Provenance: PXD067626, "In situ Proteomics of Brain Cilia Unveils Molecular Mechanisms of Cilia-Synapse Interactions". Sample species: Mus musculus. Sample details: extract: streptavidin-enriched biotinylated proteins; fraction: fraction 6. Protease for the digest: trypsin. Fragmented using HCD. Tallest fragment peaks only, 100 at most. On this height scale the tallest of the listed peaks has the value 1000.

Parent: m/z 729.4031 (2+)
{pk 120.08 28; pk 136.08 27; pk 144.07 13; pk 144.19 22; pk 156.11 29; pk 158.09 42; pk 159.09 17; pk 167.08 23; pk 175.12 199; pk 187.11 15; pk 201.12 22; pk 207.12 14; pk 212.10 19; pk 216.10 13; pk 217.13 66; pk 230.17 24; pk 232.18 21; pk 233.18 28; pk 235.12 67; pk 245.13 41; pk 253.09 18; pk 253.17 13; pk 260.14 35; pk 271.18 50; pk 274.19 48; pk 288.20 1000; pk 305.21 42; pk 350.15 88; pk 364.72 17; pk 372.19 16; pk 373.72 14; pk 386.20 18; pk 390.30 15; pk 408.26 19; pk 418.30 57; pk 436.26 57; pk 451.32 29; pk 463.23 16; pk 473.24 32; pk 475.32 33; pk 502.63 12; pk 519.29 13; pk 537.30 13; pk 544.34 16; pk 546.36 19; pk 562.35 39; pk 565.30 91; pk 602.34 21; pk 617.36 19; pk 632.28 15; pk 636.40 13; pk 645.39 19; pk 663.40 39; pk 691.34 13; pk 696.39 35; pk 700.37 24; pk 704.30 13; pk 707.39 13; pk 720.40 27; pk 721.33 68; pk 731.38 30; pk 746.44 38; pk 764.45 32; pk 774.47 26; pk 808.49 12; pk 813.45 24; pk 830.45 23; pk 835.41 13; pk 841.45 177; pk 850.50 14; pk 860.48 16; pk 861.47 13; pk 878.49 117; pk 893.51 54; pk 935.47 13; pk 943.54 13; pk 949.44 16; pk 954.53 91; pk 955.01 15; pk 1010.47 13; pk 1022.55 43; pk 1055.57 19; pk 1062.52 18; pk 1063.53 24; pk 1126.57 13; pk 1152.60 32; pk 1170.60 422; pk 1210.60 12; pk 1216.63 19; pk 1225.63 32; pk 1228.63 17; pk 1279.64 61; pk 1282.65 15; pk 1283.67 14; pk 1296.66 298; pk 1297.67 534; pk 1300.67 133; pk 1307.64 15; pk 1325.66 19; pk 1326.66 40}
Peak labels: 175.12: y1 +R | 288.20: y2 +I | 617.36: y5 +LTD | 893.51: y7 +YI | 1022.55: y8 +E | 436.26: b1 +(tmtpro)-M | 565.30: b2 +E | 841.45: b4 +YI | 954.53: b5 +L | 1055.57: b6 +T | 1170.60: b7 +D | 158.09: y1-NH3 | 271.18: y2-NH3 | 386.20: y3-NH3 | 1152.60: b7-H2O | 408.26: a1 | 537.30: a2 | 700.37: a3 | 813.45: a4 | 720.40: precursor-H2O 2+ | 519.29: internal EYIL | 136.08: imm Y | 305.21: cleaved tag
Proposed sequence: (tmtpro)-MEYILTDIR (prob. 0.99)
PTMs: a TMTpro tag on the N-terminus
Calculated mass: 1456.7920 Da
Error: -0.3 ppm
Share of listed intensity explained: 46%
Bonds covered: 7 of 8
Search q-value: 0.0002
Observed mass: 1456.792 Da